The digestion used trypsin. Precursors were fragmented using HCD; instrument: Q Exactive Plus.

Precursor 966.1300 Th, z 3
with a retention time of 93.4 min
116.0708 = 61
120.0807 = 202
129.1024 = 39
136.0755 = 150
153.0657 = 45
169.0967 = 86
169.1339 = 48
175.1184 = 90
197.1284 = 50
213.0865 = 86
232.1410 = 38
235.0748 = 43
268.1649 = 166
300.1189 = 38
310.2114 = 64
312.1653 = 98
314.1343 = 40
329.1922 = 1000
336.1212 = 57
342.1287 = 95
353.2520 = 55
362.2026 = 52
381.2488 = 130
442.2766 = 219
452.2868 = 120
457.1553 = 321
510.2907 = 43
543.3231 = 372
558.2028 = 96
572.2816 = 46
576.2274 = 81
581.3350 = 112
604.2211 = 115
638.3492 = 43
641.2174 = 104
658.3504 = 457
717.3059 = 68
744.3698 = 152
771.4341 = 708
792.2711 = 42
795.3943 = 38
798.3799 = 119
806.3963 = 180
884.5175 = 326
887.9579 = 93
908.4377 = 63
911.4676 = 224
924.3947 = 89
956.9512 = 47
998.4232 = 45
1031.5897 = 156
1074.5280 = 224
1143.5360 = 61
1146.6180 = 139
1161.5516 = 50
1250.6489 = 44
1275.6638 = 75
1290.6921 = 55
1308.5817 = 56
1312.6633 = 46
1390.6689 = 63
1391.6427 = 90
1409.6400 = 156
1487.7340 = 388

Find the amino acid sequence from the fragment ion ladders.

With a charge of 3+, the precursor at m/z 966.1300 amounts to 2895.368 Da as a neutral molecule.

The y ladder begins at 19.018 (water plus a proton) and is read from the C-terminus:
y1 175.1184: +156.1006 = R
y2 232.1410: +57.0226 = G
y3 329.1922: +97.0512 = P
y4 442.2766: +113.0844 = L/I
y5 543.3231: +101.0465 = T
y6 658.3504: +115.0273 = D
y7 771.4341: +113.0837 = L/I
y8 884.5175: +113.0834 = L/I
y9 1031.5897: +147.0722 = F
y10 1146.6180: +115.0283 = D
y11 1275.6638: +129.0458 = E
y13 1487.7340: +212.0702 = a gap consistent with D + P
Between the last y ion and the whole peptide (MH+): 1408.64 = an unresolved gap

b series | from N-terminus | start H+ (1.007):
b2 169.0967: +168.0894 = a gap consistent with A + P
b3 268.1649: +99.0682 = V
b4 381.2488: +113.0839 = L/I
b5 452.2868: +71.0380 = A
b? 638.3492: +186.0624 = a gap consistent with W, or A + D, or E + G
b? 798.3799: +160.0307 = C(+57.02)
b? 911.4676: +113.0877 = L/I
b? 1074.5280: +163.0604 = Y
b? 1161.5516: +87.0236 = S
b? 1308.5817: +147.0301 = M(+15.99)
b? 1409.6400: +101.0583 = T

What the steps support is [168.0894]VLA[186.0624]C(+57.02)LYSM(+15.99)T[212.0702]EDFLLDTLPGR; they leave the rest open. Read L as L or I.

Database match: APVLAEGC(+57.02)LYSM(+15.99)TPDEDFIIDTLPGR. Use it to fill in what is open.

- AP: calculated 168.090, observed 168.0894
- EG: calculated 186.064, observed 186.0624
- PD: calculated 212.080, observed 212.0702
Its calculated mass is 2895.367 Da, and the precursor gives 2895.368.

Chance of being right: 99%
Fragment assignments: 329.1922 is y3; 771.4341 is y7; 658.3504 is y6; 1487.7340 is y13; 543.3231 is y5; 884.5175 is y8; 457.1553 is internal PDED; 911.4676 is b9; 1074.5280 is b10; 442.2766 is y4; 120.0807 is immonium F; 268.1649 is b3; 1031.5897 is y9; 1409.6400 is b13; 744.3698 is y13 2+; 136.0755 is immonium Y; 1146.6180 is y10; 381.2488 is b4; 452.2868 is b5; 798.3799 is b8; 604.2211 is internal PDEDF; 312.1653 is y3-NH3; 342.1287 is internal PDE; 175.1184 is y1; 213.0865 is internal PD; 169.0967 is b2; 1275.6638 is y11; 717.3059 is internal PDEDFI; 310.2114 is internal PVL; 1390.6689 is y12; 336.1212 is internal SM(+15.99)T; 1308.5817 is b12; 353.2520 is a4; 1161.5516 is b11; 197.1284 is internal PV; 169.1339 is internal PV-CO; 510.2907 is internal PVLAE; 235.0748 is internal SM(+15.99); 638.3492 is b7; 314.1343 is internal TPD; 232.1410 is y2